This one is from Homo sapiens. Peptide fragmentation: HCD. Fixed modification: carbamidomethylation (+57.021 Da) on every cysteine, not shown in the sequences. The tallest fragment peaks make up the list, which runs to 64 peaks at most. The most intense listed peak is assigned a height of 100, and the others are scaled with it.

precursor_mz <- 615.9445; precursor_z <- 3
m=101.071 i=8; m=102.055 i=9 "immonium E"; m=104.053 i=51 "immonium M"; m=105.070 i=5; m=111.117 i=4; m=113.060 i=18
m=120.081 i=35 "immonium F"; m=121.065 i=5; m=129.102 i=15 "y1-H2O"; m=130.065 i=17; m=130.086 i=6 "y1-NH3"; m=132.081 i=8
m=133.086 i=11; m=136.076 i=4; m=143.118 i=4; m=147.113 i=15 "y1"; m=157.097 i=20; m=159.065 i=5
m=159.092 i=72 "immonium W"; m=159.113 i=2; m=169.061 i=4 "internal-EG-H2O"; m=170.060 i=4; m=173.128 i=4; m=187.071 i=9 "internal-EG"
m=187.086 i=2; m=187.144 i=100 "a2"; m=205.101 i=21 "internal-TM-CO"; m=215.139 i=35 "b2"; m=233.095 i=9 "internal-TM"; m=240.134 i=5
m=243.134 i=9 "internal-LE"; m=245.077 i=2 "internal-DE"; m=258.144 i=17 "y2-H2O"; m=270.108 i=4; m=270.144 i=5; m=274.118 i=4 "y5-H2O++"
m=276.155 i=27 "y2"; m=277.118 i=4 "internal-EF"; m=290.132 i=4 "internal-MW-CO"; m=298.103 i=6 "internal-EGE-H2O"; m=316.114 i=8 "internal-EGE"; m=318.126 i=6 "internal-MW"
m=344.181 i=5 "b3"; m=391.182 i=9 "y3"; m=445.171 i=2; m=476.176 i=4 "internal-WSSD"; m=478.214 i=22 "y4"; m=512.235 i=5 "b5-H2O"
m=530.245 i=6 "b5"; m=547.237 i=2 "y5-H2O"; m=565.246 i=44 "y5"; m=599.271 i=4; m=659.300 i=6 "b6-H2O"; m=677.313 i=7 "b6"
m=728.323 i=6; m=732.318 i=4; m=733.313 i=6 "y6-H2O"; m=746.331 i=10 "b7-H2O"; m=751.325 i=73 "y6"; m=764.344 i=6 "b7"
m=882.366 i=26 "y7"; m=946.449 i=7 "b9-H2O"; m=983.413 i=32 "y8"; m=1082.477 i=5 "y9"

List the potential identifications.
TLEGEFSVTMWSSDEK [0.99]

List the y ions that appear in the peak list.
y1, y2, y3, y4, y5, y6, y7, y8 and y9.

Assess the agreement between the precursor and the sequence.
Against the calculated m/z of 615.9452, the error is -1.2 ppm.

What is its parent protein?
Transcriptional repressor protein YY1 (YY1, P25490), residues 214 to 229.